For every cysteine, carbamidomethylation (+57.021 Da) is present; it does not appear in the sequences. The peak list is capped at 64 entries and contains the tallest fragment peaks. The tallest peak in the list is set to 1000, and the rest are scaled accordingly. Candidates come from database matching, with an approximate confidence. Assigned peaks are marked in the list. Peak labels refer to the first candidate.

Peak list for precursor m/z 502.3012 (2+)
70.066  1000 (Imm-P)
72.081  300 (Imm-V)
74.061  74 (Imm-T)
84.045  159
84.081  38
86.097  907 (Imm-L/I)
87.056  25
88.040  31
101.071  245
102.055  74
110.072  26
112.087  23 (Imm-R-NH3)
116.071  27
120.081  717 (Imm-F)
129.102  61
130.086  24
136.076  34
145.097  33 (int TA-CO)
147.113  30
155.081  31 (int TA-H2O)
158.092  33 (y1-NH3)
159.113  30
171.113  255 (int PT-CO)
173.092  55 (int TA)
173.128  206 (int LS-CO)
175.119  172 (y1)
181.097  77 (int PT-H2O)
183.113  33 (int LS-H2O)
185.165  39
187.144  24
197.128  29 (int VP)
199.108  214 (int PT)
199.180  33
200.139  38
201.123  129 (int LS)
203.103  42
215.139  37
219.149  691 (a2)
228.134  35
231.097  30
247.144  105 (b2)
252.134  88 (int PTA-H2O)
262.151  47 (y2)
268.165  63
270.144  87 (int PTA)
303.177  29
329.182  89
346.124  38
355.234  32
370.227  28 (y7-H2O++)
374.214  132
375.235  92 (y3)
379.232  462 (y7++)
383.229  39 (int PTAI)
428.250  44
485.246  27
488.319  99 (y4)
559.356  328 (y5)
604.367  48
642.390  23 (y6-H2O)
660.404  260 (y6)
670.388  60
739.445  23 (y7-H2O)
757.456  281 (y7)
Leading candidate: FVPTAILSR (prob. 99%)
Modifications: none; Mass error: +1.6 ppm; Matched intensity: 81%; From protein: Molybdopterin adenylyltransferase (mog, B6ERR6); Position in protein: 111-119; Taxon: Aliivibrio salmonicida; Observed mass: 1002.588 Da; Order taken from the database: F1-V2

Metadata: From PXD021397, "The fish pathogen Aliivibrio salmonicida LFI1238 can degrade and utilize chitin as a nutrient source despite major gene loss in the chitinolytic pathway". Organism: Aliivibrio salmonicida LFI1238. Sample details: strain: LFI1238; medium: minimal medium with 1% beta-chitin as sole carbon source; time: mid-exponential phase. Proteins were digested with trypsin. Instrument = Q Exactive; fragmentation = HCD.